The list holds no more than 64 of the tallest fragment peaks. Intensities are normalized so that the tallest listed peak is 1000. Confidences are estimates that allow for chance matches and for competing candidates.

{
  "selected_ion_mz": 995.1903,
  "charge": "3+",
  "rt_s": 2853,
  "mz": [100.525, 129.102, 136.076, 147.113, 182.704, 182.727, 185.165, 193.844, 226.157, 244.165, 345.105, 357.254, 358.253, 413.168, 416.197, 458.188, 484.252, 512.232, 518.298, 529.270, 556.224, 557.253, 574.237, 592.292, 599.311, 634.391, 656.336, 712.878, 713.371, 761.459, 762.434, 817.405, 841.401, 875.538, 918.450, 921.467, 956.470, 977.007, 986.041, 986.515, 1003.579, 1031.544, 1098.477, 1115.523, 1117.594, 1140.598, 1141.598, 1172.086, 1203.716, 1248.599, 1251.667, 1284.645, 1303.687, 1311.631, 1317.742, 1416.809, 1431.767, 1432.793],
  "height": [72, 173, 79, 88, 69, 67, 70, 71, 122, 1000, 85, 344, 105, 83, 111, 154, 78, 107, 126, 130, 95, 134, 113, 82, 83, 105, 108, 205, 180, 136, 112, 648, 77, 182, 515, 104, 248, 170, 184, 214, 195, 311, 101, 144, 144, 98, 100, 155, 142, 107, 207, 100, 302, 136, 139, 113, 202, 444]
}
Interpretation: KNLNEVEEIAGNIIGMNLITPQTSAEGK (90%)
Molecular formula: C127H215N35O45S | Matched intensity: 31% | Cleavages seen: 10 of 27 | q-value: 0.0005 | Protein match: Succinate--CoA ligase [ADP-forming] subunit beta (sucC, F0RFX9) | Position in protein: 68-95 | Organism: Cellulophaga lytica | Specificity: one end was not made by the enzyme | Residues whose order the peaks leave open: K1-E5, V6-E8, I9-A10, G11-N12, I14-L18, P21-Q22, T23-G27
Peak assignments:
129.102,y1-H2O
147.113,y1
416.197,internal-IGMN
592.292,y6
599.311,b5
656.336,b12++
712.878,b13++
817.405,y8
918.450,y9
956.470,b8
977.007,b18++
1031.544,y10
1140.598,b10
1141.598,b10 M+1
1311.631,b12

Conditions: Species listed for the study: Cellulophaga lytica and Pseudosulfitobacter pseudonitzschiae. The sample: material: cells from agar colonies; medium: RMAR agar (1.2% agar). Proteins were cut into peptides with trypsin. Spectra were acquired by HCD fragmentation; the instrument was Orbitrap Exploris 480.